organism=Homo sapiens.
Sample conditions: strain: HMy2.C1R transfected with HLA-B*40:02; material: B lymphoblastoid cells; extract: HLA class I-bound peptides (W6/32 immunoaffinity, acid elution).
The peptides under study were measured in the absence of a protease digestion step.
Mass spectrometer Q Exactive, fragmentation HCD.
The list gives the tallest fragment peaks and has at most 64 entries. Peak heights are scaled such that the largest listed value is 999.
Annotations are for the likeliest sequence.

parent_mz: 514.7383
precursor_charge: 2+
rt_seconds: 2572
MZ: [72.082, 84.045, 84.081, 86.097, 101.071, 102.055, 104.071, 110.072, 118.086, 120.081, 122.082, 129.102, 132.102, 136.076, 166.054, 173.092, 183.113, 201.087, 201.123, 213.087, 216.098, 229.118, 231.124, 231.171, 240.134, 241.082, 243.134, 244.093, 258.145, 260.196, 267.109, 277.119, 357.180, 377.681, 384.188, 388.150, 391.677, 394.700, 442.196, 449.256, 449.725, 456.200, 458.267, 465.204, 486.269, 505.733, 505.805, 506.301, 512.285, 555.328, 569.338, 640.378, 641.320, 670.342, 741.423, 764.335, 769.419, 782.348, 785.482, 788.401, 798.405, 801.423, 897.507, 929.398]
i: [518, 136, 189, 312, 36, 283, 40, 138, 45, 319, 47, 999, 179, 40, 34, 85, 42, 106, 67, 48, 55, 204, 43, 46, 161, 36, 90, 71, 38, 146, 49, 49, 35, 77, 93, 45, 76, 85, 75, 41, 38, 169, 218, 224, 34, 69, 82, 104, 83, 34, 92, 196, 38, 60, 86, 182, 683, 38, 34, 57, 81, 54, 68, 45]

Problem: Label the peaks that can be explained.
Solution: 72.082 -> imm V; 120.081 -> imm F; 102.055 -> imm E; 229.118 -> y2-H2O; 84.081 -> imm K-NH3; 764.335 -> b6-H2O; 456.200 -> b7^2; 110.072 -> imm H; 84.045 -> a1; 384.188 -> y3; 394.700 -> y6^2; 512.285 -> y4; 391.677 -> b6^2; 505.733 -> precursor-H2O^2; 788.401 -> y6; 213.087 -> a2; 388.150 -> b3; 118.086 -> y1; 641.320 -> y5; 782.348 -> b6; 241.082 -> b2; 101.071 -> imm Q

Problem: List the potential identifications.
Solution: (pyro)-QEFEKHEV
Estimated probability: 0.99
Lower-ranked matches: none